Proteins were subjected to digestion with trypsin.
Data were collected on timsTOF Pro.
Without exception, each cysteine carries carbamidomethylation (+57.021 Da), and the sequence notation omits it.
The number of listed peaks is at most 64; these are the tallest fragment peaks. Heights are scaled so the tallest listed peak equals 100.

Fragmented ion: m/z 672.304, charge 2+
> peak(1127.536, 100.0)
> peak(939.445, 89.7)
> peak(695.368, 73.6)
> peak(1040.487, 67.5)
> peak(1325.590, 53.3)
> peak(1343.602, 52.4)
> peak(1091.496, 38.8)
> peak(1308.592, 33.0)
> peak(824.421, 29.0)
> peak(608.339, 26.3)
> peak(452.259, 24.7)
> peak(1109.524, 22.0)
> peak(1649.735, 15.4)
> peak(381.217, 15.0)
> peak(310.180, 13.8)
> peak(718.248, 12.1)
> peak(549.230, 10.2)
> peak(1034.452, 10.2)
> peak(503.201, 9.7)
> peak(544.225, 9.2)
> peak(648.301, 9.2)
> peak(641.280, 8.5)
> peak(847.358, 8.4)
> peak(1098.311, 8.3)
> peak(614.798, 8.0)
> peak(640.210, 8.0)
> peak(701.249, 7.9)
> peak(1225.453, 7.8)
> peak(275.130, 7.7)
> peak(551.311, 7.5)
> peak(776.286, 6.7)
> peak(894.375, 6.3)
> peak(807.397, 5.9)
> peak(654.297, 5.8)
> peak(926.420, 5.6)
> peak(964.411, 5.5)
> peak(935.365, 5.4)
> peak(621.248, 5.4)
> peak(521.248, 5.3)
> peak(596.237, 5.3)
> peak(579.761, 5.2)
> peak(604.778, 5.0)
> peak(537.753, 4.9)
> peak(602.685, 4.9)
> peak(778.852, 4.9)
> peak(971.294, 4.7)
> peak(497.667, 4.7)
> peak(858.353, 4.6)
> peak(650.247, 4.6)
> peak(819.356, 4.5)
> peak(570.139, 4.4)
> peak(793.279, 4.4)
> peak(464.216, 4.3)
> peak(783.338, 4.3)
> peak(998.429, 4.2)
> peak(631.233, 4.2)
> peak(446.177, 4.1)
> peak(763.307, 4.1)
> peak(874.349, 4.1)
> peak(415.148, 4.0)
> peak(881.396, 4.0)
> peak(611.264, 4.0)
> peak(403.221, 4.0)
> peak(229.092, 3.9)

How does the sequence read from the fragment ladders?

Precursor (2+) at m/z 672.304: neutral mass 1342.593 Da.

y-ion series, C-terminus onward, starting at 19.018 (water plus a proton):
y2 310.180: +291.162 = possibly K + Y (order not shown)
y3 381.217: +71.037 = A
y4 452.259: +71.042 = A
y5 551.311: +99.052 = V
y6 608.339: +57.028 = G
y7 695.368: +87.029 = S
y8 824.421: +129.053 = E
y9 939.445: +115.024 = D
y10 1040.487: +101.042 = T
y11 1127.536: +87.049 = S
Going from the last y ion to the whole peptide (MH+): 216.06 = possibly D + T, or E + S (order not shown)

The steps fix [216.06]STDESGVAA[291.162], where a mass stands for residues that they leave open.

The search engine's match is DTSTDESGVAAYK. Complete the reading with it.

DT weighs 216.075, for the gap of 216.06.
YK weighs 291.158, for the gap of 291.162.
The peptide's calculated mass is 1342.589 Da.

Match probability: 0.99
Peak assignments: y2+ (310.18), y3+ (381.22), y4+ (452.26), y5+ (551.31), y6+ (608.34), y7+ (695.37), y8+ (824.42), y9+ (939.45), y10+ (1040.49), y11+ (1127.54), y12++ (614.80), b8+ (793.28), b11+ (1034.45), y8-NH3+ (807.40), y11-H2O+ (1109.52), b6-H2O+ (631.23), b7-H2O+ (718.25), b9-H2O+ (874.35), parent+ (1343.60)